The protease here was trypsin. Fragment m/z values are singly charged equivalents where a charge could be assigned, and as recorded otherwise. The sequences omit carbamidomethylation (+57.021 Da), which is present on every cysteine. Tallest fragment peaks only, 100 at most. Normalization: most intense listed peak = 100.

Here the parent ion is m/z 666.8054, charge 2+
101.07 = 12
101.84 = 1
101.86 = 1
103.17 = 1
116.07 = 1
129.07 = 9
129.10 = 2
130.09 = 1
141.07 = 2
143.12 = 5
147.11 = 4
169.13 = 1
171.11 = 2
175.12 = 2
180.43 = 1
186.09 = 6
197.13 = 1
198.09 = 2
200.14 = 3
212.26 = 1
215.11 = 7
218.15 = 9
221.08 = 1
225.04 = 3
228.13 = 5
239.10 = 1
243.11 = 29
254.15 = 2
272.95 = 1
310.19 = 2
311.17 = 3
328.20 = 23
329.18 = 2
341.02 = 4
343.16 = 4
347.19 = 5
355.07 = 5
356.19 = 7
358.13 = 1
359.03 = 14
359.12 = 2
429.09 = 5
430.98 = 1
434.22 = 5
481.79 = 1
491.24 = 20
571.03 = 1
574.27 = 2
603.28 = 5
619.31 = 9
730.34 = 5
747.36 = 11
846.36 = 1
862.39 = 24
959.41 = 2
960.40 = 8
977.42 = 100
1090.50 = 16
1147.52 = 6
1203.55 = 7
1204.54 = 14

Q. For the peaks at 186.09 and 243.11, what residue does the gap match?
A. Observed 57.02, residue mass 57.02, matched to glycine (G).

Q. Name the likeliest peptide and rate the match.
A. GAGGIDDQQGSEAK, almost certain

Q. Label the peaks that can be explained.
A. {"y1": 147.11, "y2": 218.15, "y3": 347.19, "y4": 434.22, "y5": 491.24, "y6": 619.31, "y7": 747.36, "y8": 862.39, "y9": 977.42, "y10": 1090.50, "y11": 1147.52, "y11^2": 574.27, "y12": 1204.54, "b2": 129.07, "b3": 186.09, "b4": 243.11, "b5": 356.19, "y1-H2O": 129.10, "y1-NH3": 130.09, "y2-H2O": 200.14, "y3-H2O": 329.18, "y7-NH3": 730.34, "y9-H2O": 959.41, "y9-NH3": 960.40, "a2": 101.07, "a4": 215.11, "a5": 328.20, "int GI-CO": 143.12, "int GI": 171.11, "int GGI": 228.13, "int GGID": 343.16, "int DDQ": 359.12}